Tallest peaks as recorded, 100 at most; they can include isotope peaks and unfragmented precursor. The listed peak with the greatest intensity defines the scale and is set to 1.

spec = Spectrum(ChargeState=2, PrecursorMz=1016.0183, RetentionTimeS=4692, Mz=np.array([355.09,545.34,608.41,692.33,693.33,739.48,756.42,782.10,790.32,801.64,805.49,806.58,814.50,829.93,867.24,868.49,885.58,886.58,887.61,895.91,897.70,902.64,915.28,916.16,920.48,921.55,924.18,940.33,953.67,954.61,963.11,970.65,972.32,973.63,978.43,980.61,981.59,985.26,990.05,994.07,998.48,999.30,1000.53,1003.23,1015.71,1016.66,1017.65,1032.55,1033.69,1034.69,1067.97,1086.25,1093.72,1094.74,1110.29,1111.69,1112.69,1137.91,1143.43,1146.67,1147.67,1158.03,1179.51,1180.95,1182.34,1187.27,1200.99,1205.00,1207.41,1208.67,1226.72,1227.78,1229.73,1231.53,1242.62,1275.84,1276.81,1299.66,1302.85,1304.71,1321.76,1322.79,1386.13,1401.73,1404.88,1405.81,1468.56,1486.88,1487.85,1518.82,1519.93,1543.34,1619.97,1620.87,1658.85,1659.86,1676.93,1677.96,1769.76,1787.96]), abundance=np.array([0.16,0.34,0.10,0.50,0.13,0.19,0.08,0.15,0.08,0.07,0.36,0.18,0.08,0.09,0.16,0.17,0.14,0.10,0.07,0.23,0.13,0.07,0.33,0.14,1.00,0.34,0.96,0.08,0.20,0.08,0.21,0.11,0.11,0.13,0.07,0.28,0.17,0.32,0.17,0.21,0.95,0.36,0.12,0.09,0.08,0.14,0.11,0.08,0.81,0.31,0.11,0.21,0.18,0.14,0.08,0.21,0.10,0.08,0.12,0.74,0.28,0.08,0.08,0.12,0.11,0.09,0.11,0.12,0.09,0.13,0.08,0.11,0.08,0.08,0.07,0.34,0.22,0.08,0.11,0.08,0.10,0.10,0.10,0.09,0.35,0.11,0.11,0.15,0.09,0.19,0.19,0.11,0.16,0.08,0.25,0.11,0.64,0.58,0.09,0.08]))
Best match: ALGIGTNEEIIDLFGDEPK - 99%
Modified residues: none; Theoretical neutral mass: 2030.0208 Da; Error: +0.6 ppm; Intensity explained: 66%; Cleavages seen: 14 of 18; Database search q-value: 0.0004; Neutral mass: 2030.022 Da
Peaks accounted for: y5 (545.34) | y6 (692.33) | y6 M+1 (693.33) | b8-NH3 (739.48) | b8 (756.42) | y14-H2O^2 (801.64) | y7 (805.49) | y7 M+1 (806.58) | b9-NH3 (868.49) | b9 (885.58) | b9 M+1 (886.58) | y8-H2O (902.64) | y8 (920.48) | y8 M+1 (921.55) | y17^2 (924.18) | b10-H2O or y18^2 (980.61) | b10 (998.48) | b10 M+1 (999.30) | y9 (1033.69) | y9 M+1 (1034.69) | b11-H2O (1093.72) | b11-H2O M+1 (1094.74) | b11 (1111.69) | b11 M+1 (1112.69) | y10 (1146.67) | y10 M+1 (1147.67) | b12-H2O (1208.67) | b12 (1226.72) | y11 (1275.84) | y11 M+1 (1276.81) | b13-H2O (1321.76) | b13-NH3 (1322.79) | y12 (1404.88) | y12 M+1 (1405.81) | b14 (1486.88) | b14 M+1 (1487.85) | y13 (1518.82) | y13 M+1 (1519.93) | y14 (1619.97) | y14 M+1 (1620.87) | b16 (1658.85) | b16 M+1 (1659.86) | y15 (1676.93) | y15 M+1 (1677.96) | b17 (1787.96)

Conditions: The peptides result from digestion with trypsin. Note that fragmentation was by CID. Expect fragment mass errors of up to 0.5 m/z.